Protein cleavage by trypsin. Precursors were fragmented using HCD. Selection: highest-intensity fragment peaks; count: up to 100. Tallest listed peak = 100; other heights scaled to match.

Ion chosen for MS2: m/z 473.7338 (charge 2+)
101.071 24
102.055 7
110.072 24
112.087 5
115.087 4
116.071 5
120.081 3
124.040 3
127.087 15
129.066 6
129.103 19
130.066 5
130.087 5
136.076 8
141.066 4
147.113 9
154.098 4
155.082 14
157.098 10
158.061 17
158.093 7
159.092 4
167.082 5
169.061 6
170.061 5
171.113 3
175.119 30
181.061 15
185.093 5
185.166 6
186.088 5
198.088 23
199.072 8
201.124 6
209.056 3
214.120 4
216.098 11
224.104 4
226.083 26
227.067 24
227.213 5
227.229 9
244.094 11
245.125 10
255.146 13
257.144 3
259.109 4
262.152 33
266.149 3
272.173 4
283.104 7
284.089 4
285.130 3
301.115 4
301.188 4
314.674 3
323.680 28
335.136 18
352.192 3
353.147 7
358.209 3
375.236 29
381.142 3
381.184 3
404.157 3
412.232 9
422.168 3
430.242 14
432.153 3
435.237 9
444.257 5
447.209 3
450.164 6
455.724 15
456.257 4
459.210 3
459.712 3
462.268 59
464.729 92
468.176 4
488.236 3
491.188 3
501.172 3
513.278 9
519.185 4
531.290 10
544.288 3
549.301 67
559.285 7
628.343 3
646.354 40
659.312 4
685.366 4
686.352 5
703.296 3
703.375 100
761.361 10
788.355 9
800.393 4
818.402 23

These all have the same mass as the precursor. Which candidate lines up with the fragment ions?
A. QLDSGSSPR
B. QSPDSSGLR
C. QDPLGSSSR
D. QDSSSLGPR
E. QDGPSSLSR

Answer: E
Matched b and y ions stand at 3 for A, 3 for B, 6 for C, 6 for D and 12 for E.

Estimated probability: 99%
Explained peaks:
- y(1), 175.12
- y(2), 262.15
- y(3), 375.24
- y(4), 462.27
- y(5), 549.30
- y(6), 646.35
- y(6)(2+), 323.68
- y(7), 703.38
- y(7)(2+), 352.19
- y(8), 818.40
- b(2), 244.09
- b(3), 301.12
- y(1)-17, 158.09
- y(2)-17, 245.13
- y(3)-17, 358.21
- y(4)-18, 444.26
- y(5)-18, 531.29
- y(5)-18(2+), 266.15
- y(6)-18, 628.34
- y(6)-18(2+), 314.67
- y(7)-18, 685.37
- y(7)-17, 686.35
- y(8)-18, 800.39
- b(2)-18, 226.08
- b(2)-17, 227.07
- b(3)-18, 283.10
- b(3)-17, 284.09
- b(4)-17, 381.14
- b(5)-17, 468.18
- a(1), 101.07
- a(2), 216.10
- precursor-18(2+), 464.73
- int. GP-28, 127.09
- int. GP, 155.08
- int. PS-28, 157.10
- int. PS-18, 167.08
- int. PS, 185.09
- int. SL, 201.12
- imm(R-17), 112.09